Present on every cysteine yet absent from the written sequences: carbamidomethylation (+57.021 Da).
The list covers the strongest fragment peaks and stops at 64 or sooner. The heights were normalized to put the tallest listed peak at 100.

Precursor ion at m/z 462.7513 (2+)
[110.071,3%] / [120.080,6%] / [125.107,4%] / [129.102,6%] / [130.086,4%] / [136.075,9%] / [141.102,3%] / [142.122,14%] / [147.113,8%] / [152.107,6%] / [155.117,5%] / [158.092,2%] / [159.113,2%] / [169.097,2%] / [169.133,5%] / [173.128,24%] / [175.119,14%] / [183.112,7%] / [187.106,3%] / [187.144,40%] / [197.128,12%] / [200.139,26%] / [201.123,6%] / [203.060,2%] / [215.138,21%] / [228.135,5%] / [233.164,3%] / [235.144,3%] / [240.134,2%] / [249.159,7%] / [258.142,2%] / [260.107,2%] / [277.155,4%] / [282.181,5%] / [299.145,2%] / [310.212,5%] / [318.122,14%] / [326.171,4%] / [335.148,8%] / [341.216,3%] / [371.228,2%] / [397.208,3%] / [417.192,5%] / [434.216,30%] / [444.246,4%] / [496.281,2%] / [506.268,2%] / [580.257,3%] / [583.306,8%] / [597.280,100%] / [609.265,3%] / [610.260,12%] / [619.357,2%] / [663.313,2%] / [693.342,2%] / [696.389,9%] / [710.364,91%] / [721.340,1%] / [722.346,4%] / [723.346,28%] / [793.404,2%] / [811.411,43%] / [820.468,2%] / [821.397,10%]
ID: LTIYVCR
Chance of being right: 50%
Alternative assignments: LTLYVCR (50%)
The I/L forms fit the peaks equally well.
Measured neutral mass: 923.488 Da
Labelled peaks (top candidate): 597.280 is y4, 710.364 is y5, 811.411 is y6, 187.144 is a2, 434.216 is y3, 215.138 is b2, 175.119 is y1, 318.122 is y2-NH3, 197.128 is b2-H2O, 136.075 is imm. Y, 335.148 is y2, 249.159 is internal IY-CO, 310.212 is b3-H2O, 417.192 is y3-NH3, 277.155 is internal IY, 397.208 is y6-H2O^2, 580.257 is y4-NH3, 693.342 is y5-NH3, 158.092 is y1-NH3, 260.107 is internal VC, 793.404 is y6-H2O, 299.145 is y4^2

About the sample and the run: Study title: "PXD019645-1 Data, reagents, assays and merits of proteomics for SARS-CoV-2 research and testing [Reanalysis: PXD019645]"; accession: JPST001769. The protease here was trypsin. The mass spectrometer was Orbitrap Fusion Lumos.